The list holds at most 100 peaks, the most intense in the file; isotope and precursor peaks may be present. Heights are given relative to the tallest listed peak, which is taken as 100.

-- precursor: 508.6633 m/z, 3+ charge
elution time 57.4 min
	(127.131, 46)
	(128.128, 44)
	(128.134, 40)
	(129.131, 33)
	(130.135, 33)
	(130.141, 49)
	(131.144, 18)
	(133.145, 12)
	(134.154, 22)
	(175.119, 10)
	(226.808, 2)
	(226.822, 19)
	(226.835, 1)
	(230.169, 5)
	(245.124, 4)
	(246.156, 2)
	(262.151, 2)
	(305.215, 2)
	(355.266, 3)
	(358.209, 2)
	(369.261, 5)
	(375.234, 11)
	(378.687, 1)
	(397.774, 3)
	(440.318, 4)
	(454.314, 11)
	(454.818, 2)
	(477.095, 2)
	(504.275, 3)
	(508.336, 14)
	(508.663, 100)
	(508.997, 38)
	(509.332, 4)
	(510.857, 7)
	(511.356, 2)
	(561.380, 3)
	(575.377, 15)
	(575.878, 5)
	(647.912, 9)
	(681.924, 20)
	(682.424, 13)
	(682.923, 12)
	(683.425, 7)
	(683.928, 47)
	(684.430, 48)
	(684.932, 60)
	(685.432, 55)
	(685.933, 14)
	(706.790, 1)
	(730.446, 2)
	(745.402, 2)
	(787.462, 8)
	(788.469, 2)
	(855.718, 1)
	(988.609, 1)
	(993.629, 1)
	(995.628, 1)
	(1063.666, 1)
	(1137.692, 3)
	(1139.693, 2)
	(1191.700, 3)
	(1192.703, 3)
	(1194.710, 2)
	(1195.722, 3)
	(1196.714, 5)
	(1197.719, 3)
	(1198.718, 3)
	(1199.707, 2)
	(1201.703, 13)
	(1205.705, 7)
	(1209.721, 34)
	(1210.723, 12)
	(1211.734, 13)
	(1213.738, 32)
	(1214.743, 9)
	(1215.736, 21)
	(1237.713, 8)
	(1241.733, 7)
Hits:
1. (tmtpro)-K(tmtpro)GIIELSR (confidence 99%)
Chemical formula: C56[13C]14H124N14[15N]4O18; Theoretical neutral mass: 1522.9692 Da; Error: -0.7 ppm; Bonds covered: 7 of 7; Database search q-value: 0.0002; Observed mass: 1522.968 Da; Stretches of unproven order: none
Peaks accounted for: 175.119 [y1] | 262.151 [y2] | 375.234 [y3] | 504.275 [y4] | 730.446 [y6] | 787.462 [y7] | 369.261 [b1++] | 397.774 [b2++] | 454.314 [b3++] | 510.857 [b4++] | 575.377 [b5++] | 245.124 [y2-NH3] | 358.209 [y3-NH3] | 508.663 [p+++] | 305.215 [cleaved tag] | 127.131 [reporter ion] | 128.128 [reporter ion] | 128.134 [reporter ion] | 129.131 [reporter ion] | 130.135 [reporter ion] | 130.141 [reporter ion] | 131.144 [reporter ion] | 133.145 [reporter ion] | 134.154 [reporter ion] | 454.818 [b3++ 13C] | 508.997 [p+++ 13C] | 509.332 [p+++ 13C2] | 511.356 [b4++ 13C] | 575.878 [b5++ 13C] | 788.469 [y7 13C]

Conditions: Proteolysis: trypsin. For these measurements the instrument was Orbitrap Fusion Lumos.